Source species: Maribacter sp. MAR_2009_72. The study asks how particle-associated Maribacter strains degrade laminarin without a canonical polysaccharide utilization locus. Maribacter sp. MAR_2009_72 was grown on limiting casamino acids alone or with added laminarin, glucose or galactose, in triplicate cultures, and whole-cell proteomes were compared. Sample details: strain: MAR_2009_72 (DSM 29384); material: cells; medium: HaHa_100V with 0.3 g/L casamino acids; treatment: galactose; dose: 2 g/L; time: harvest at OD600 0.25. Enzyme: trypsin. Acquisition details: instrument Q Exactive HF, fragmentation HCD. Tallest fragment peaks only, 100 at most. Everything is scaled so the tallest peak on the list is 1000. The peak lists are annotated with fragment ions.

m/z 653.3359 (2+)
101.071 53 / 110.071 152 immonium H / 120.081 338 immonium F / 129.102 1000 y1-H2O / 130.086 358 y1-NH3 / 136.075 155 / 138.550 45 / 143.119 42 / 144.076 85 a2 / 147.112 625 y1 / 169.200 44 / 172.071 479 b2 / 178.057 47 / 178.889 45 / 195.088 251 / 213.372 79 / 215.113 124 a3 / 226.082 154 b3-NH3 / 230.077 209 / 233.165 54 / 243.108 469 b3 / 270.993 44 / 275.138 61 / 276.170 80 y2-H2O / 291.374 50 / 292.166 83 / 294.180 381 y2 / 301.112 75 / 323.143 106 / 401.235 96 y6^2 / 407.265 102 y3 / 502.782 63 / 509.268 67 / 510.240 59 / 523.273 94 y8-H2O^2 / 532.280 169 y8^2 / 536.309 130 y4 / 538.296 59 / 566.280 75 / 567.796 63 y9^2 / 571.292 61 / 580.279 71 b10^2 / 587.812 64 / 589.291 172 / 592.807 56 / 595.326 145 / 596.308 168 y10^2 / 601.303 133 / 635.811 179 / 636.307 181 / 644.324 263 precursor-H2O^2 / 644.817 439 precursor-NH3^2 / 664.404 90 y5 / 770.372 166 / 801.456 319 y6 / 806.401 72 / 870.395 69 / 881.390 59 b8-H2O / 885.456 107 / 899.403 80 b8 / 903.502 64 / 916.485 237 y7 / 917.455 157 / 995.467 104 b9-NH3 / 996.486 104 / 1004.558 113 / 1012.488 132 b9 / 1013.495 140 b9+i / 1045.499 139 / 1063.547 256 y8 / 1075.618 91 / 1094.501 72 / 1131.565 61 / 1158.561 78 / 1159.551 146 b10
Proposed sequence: NGAFDHKELFK
Assignment confidence: 0.99
Elemental formula: C60H88N16O17 | Precursor mass error: +4.5 ppm | Matched intensity: 65% | Backbone bonds with an ion: 10 of 10 | Observed mass: 1304.657 Da | Order not fixed by the main ion series: none